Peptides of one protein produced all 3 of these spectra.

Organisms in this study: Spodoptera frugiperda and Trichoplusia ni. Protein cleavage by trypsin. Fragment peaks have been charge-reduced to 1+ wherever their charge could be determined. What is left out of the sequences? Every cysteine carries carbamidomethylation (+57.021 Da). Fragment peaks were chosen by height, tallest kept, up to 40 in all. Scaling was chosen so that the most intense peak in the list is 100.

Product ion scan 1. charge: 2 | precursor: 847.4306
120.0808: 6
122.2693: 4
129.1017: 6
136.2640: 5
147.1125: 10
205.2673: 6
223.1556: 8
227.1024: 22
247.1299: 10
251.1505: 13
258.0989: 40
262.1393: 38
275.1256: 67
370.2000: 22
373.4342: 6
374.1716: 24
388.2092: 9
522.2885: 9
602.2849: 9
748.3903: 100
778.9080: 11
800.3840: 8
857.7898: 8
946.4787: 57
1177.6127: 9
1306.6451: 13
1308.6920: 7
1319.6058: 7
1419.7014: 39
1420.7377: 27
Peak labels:
y1+	147.1125
y2+	262.1393
y4+	522.2885
y6+	748.3903
y10+	1177.6127
y11+	1306.6451
y13++	778.9080
b2+	275.1256
b3+	388.2092
b8+	946.4787
y1-H2O+	129.1017
b3-H2O+	370.2000
a2+	247.1299
int(HL-CO)	223.1556
int(PE)	227.1024
int(HL)	251.1505
int(PEF)	374.1716
int(PEFID)	602.2849
immonium F	120.0808
Call: HHLESTLQPEFIDK
Probability correct: 99%

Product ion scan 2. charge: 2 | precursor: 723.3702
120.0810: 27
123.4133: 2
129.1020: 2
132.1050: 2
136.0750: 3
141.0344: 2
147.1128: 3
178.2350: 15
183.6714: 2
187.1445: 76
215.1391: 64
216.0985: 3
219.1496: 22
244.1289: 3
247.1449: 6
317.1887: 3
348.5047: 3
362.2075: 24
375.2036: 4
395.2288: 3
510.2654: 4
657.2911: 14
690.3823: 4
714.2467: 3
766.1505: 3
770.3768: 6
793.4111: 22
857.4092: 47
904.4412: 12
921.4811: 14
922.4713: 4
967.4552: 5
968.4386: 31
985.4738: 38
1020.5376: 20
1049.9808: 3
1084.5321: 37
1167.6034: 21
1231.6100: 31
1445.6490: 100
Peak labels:
y1+	147.1128
y3+	395.2288
y5+	657.2911
y6+	770.3768
y7+	857.4092
y8+	985.4738
y9+	1084.5321
y10+	1231.6100
b2+	215.1391
b3+	362.2075
y1-H2O+	129.1020
y7-CH4SO+	793.4111
y8-H2O+	967.4552
y8-NH3+	968.4386
y9-CH4SO+	1020.5376
y10-CH4SO+	1167.6034
a2+	187.1445
int(QS)	216.0985
int(FV-CO)	219.1496
int(FV)	247.1449
int(FVQ)	375.2036
immonium F	120.0810
Call: TLFVQSIM(+15.99)DTFK
Probability correct: 99%

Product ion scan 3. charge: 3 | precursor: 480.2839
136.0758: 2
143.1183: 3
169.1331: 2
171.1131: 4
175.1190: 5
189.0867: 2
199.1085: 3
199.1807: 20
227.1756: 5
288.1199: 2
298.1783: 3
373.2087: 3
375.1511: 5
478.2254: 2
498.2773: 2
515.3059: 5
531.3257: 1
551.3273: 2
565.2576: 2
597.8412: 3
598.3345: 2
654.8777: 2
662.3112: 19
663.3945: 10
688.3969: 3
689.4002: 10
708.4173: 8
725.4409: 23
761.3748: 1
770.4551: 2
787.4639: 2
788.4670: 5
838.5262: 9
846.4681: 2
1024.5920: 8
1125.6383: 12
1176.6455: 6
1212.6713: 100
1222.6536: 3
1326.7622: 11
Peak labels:
y1+	175.1190
y4+	515.3059
y6+	725.4409
y7+	838.5262
y9+	1024.5920
y10+	1125.6383
y11+	1212.6713
b2+	227.1756
y4-NH3+	498.2773
y6-NH3+	708.4173
a2+	199.1807
int(ST)	189.0867
int(TGE)	288.1199
int(IPS)	298.1783
int(STGE)	375.1511
int(PIPSR)	551.3273
Call: LLSTGEIPIPSRR
Probability correct: 99%

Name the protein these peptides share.
FAST kinase domain-containing protein 4 (LOC113493386, A0A7E5VFX6, Trichoplusia ni).

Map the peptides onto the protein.
HHLESTLQPEFIDK (363-376), LLSTGEIPIPSRR (377-389), TLFVQSIMDTFK (425-436).

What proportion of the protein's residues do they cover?
Out of 553 residues, 39; that is 7%.